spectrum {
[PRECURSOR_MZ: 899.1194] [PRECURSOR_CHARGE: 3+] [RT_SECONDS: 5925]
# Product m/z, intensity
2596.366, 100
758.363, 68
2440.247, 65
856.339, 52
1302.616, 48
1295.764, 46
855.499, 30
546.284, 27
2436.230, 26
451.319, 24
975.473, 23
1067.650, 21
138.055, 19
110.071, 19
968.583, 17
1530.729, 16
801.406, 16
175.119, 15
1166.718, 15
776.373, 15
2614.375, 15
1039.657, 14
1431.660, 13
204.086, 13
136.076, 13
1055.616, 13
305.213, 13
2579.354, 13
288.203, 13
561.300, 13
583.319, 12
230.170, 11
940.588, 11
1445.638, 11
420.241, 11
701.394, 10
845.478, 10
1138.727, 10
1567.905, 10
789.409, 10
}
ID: (+304.21)-DRLPS(+79.97)IVVEPTEGEVESGELR
Match probability: 0.99
Chemical formula: C106[13C]7H189N28[15N]2O43P; Theoretical neutral mass: 2694.3438 Da; Precursor mass error: -2.8 ppm; Cleavages seen: 9 of 20; Source protein: Protein LBH (Lbh, A0ABK0LJW8); Location: 61-81; Measured neutral mass: 2694.336 Da; Residues the ladder does not order: R2-V7, P10-E12, G13-E14, V15-E16, S17-E19
Peak assignments:
175.119,y_1
288.203,y_2
561.300,y_5
789.409,y_7
975.473,y_9
1302.616,y_12
1431.660,y_13
1530.729,y_14
420.241,b_1
583.319,b_7(2+)
855.499,b_5-H3PO4
968.583,b_6-H3PO4
1067.650,b_7-H3PO4
1166.718,b_8-H3PO4
1295.764,b_9-H3PO4
305.213,cleaved tag

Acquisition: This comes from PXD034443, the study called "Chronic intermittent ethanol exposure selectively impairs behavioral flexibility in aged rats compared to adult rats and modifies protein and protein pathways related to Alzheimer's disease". Organism(s): Rattus norvegicus. Protease: trypsin. Measurements were performed with Q Exactive HF as the instrument.